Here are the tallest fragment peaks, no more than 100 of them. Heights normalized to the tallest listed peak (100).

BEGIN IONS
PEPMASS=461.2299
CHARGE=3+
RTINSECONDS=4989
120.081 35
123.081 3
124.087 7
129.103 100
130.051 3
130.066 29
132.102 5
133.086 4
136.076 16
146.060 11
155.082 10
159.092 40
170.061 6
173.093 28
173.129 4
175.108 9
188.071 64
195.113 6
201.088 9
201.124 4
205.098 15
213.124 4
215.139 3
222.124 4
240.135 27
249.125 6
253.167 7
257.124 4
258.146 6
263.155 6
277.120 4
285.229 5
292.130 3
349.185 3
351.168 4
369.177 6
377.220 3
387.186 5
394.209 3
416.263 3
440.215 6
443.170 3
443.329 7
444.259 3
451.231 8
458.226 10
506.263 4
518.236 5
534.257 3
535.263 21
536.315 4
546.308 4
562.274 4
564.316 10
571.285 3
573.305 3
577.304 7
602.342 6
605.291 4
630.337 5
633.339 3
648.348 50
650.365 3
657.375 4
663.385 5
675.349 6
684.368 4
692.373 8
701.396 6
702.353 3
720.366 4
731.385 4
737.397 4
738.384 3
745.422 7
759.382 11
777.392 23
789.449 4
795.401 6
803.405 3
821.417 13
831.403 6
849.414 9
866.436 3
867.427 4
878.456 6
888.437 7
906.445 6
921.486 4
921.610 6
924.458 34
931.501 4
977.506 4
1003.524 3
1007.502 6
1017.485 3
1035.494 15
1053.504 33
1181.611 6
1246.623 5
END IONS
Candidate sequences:
1. AEKEFELRSSW (0.99)
PTMs: none
Molecular formula: C62H92N16O20
Monoisotopic mass: 1380.6674 Da
Mass error: +0.4 ppm
Share of listed intensity explained: 39%
Backbone bonds with an ion: 9 of 10
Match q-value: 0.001
Assignments: 120.08 (imm(F)); 159.09 (imm(W)); 173.09 (a2); 201.09 (b2); 205.10 (y1); 292.13 (y2); 369.18 (internal EKE-H2O); 387.19 (internal EKE); 440.22 (b4-H2O); 444.26 (internal LRSS); 458.23 (b4); 518.24 (y4-NH3); 534.26 (internal EKEF); 535.26 (y4); 546.31 (internal FELR); 577.30 (a5); 605.29 (b5); 630.34 (y5-H2O); 648.35 (y5); 759.38 (y6-H2O); 777.39 (y6); 906.45 (y7-H2O); 924.46 (y7); 1003.52 (b8); 1035.49 (y8-H2O); 1053.50 (y8)

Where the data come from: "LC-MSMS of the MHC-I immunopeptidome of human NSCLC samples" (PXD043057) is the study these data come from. The origin of the sample is Homo sapiens. The sample: material: lung tumor tissue; clinical group: non-small cell lung carcinoma; extract: MHC class I immunoprecipitation (W6/32), eluted peptides. The peptides were measured without protease digestion. Data were collected on orbitrap.